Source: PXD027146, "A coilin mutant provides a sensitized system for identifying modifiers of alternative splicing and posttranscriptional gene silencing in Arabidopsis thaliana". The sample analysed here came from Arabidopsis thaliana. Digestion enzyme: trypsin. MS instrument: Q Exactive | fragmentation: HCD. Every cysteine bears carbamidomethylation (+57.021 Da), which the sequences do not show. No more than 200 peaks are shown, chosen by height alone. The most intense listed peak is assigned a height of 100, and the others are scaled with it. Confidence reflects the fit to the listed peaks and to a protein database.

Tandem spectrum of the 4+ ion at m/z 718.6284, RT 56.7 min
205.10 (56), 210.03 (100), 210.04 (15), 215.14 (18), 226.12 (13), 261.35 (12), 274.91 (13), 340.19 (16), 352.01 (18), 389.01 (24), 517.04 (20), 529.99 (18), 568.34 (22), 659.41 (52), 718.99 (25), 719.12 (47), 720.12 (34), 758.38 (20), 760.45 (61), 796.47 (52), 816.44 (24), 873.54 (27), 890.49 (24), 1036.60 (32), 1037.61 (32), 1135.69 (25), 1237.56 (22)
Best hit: TMDSTSLTSEKLELAEVYLTPSKTVK
ID confidence: 60%
Close rivals: other [40%]
Precursor neutral mass: 2870.484 Da
Peak annotations: 205.10 = a2, 215.14 = int(LT), 568.34 = y10^2+, 659.41 = y6, 760.45 = y7, 873.54 = y8, 1036.60 = y9, 1037.61 = y9 13C